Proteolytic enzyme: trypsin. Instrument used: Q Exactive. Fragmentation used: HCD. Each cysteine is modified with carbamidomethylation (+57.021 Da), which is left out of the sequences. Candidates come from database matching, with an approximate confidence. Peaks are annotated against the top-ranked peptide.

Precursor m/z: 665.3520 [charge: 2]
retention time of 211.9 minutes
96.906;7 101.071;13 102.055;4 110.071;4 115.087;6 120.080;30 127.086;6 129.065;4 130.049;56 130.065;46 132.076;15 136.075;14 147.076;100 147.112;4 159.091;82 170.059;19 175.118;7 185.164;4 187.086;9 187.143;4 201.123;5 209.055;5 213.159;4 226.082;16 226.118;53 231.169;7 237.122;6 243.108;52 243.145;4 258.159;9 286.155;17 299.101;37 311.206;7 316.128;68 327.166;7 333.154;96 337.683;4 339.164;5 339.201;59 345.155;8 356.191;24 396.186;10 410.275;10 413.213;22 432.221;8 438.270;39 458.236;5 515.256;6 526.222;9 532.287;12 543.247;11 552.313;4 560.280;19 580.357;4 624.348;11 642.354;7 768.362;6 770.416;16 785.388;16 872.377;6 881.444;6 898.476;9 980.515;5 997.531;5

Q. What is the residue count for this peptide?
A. 11 residues.

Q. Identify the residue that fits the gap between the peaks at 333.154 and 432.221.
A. The spacing comes out at 99.067. That corresponds to valine (V), residue mass 99.068.

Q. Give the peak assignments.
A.
- 147.076: y1
- 333.154: y2
- 432.221: y3
- 770.416: y6
- 243.108: b2
- 356.191: b3
- 413.213: b4
- 560.280: b5
- 785.388: b7
- 898.476: b8
- 129.065: y1-H2O
- 130.049: y1-NH3
- 316.128: y2-NH3
- 226.082: b2-NH3
- 339.164: b3-NH3
- 396.186: b4-NH3
- 768.362: b7-NH3
- 881.444: b8-NH3
- 980.515: b9-NH3
- 532.287: a5
- 185.164: int. IV-CO
- 213.159: int. IV
- 226.118: int. PQ
- 258.159: int. VW-CO
- 286.155: int. VW
- 339.201: int. PQI
- 438.270: int. PQIV
- 624.348: int. PQIVW
- 101.071: immonium Q
- 120.080: immonium F
- 159.091: immonium W

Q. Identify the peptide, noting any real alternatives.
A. NQLGFPQIVWQ, probability 0.99

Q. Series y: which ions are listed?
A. y1, y2, y3 and y6.

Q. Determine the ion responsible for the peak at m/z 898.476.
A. m/z 898.476 = b8; the first 8 residues (NQLGFPQI), charge 1+.